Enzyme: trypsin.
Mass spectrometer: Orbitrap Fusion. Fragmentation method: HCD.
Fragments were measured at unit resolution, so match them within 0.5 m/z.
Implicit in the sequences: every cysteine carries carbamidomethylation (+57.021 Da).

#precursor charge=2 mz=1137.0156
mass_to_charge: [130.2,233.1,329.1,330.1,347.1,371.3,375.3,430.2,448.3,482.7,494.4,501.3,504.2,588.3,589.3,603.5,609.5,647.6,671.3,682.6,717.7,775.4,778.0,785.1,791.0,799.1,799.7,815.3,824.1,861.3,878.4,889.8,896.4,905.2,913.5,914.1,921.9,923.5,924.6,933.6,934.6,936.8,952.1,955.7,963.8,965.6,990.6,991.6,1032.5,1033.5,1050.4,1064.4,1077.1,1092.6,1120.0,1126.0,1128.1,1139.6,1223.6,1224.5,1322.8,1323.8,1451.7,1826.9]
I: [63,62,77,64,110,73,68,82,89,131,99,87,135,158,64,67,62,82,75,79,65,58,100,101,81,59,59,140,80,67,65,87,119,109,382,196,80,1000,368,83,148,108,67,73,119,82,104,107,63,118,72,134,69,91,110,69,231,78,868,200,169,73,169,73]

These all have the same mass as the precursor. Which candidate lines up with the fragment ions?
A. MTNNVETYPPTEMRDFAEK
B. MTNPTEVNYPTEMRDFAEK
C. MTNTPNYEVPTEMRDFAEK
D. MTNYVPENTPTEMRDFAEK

C = MTNTPNYEVPTEMRDFAEK. The counts of b and y ions that match are 9 for A, 9 for B, 13 for C and 9 for D.

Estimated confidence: very strong, 99%
Peaks accounted for: 923.5 [a8+]; 1223.6 [y10+]; 913.5 [y15++]; 1128.1 [parent-H2O++]; 1224.5 [y10+ M+1]; 1451.7 [y12+]; 1322.8 [y11+]; 896.4 [y7+]; 963.8 [y16++ or b16++]; 1033.5 [b9-NH3+]; 347.1 [b3+ or y3+]; 494.4 [y4+]; 448.3 [b4+]; 430.2 [b4-H2O+]; 1323.8 [y11+ M+1]; 1050.4 [b9+]; 603.5 [y10-H2O++]; 878.4 [y7-H2O+]; 1032.5 [b9-H2O+]; 609.5 [y5+]; 233.1 [b2+]; 799.1 [y13-H2O++]